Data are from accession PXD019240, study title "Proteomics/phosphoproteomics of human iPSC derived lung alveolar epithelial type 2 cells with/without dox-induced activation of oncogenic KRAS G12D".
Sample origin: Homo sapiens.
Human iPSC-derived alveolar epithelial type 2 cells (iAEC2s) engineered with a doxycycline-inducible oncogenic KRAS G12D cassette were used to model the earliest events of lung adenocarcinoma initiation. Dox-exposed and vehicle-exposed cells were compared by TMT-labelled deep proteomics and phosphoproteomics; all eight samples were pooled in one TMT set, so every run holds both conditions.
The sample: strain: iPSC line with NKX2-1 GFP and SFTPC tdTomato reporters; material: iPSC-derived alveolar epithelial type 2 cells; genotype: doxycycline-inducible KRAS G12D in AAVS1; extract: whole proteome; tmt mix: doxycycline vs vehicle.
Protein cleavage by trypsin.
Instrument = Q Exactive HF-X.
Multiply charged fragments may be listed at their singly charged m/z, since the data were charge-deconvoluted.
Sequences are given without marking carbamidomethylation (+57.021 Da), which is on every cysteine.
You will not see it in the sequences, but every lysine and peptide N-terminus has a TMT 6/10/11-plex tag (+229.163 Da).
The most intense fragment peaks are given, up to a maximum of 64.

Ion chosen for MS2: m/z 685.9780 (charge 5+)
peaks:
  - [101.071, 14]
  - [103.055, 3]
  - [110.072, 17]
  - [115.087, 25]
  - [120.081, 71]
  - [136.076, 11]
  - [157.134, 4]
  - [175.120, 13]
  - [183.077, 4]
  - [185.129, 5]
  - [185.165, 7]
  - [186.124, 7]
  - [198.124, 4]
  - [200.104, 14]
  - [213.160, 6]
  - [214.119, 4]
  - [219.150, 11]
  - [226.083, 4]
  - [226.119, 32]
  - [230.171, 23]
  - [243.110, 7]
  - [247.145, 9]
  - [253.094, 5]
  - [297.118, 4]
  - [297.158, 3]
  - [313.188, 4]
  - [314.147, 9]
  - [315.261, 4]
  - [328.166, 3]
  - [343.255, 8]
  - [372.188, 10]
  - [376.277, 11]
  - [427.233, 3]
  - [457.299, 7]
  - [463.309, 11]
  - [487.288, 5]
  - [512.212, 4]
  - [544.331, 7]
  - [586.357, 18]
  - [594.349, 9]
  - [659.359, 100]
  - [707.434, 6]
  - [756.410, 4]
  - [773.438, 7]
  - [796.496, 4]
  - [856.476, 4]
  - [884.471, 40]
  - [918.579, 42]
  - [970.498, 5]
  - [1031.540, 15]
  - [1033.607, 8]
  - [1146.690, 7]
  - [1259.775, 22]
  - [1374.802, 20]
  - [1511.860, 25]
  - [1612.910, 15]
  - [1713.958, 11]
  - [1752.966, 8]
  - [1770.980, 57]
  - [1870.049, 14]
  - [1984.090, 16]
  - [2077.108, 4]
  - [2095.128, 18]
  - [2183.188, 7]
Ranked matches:
#1 LNSDPQFVLAQNVGTTHDLLDICLKR (near certain, 99%)
Formula: C145[13C]8H251N39[15N]2O45S
Calculated mass: 3424.8543 Da
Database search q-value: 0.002
Species: Homo sapiens
Annotated peaks: 101.071 immonium Q; 110.072 immonium H; 120.081 immonium F; 157.134 LA-CO internal; 175.120 y1; 185.129 LA internal; 185.165 VL-CO internal; 186.124 NV-CO internal; 198.124 PQ-CO internal; 200.104 AQ internal; 213.160 VL internal; 214.119 NV internal; 219.150 FV-CO internal; 226.119 PQ internal; 230.171 intact tag; 243.110 QN internal; 247.145 FV internal; 253.094 HD internal; 313.188 LAQ internal; 314.147 AQN internal; 315.261 a1; 343.255 b1; 372.188 NVGT internal; 427.233 LAQN internal; 457.299 b2; 544.331 b3; 659.359 b4; 756.410 b5; 856.476 a6; 884.471 b6; 918.579 y5; 1031.540 b7; 1033.607 y6; 1146.690 y7; 1259.775 y8; 1374.802 y9; 1511.860 y10; 1612.910 y11; 1713.958 y12; 1752.966 y13-H2O; 1770.980 y13; 1870.049 y14; 1984.090 y15; 2095.128 y16-NH3; 2183.188 y17